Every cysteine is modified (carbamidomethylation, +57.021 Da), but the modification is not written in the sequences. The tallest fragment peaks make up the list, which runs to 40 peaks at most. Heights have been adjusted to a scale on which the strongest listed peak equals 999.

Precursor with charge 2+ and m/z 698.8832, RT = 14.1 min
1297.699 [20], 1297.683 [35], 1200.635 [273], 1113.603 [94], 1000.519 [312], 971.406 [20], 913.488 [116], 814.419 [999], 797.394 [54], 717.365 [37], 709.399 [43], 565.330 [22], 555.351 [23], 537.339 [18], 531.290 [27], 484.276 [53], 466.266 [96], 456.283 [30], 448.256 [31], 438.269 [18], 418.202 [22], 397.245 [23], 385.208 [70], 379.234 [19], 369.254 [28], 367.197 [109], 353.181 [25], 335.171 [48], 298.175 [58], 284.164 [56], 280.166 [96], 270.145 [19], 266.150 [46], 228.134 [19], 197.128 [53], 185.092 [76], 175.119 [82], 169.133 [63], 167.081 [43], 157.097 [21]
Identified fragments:
ion	m/z
y6	814.42
y8	1000.52
y10	1200.64
y7	913.49
internal-PSL-H2O	280.17
b5-H2O	466.27
y9	1113.60
y1	175.12
internal-PS	185.09
internal-PSLS	385.21
a2	169.13
internal-PSL	298.18
y6-NH3	797.39
b5	484.28
b2	197.13
b3-H2O	266.15
internal-PS-H2O	167.08
y5	717.37
y11	1297.68
a5	456.28
y4	531.29
b4	397.25
b6-H2O	565.33
y3	418.20
internal-PS-CO	157.10
b4-H2O	379.23
Top candidate: VPSLSVPWLQDR, very strong, 99%
Mods: none
Chemical formula: C64H101N17O18
Calculated mass: 1395.7510 Da
Intensity explained: 86%
Bond coverage: 10 of 11
Precursor neutral mass: 1395.752 Da

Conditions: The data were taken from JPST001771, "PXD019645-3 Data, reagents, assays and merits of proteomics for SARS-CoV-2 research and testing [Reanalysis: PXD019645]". Conditions of this sample: material: cells. Digest: trypsin. MS used: Orbitrap Fusion Lumos.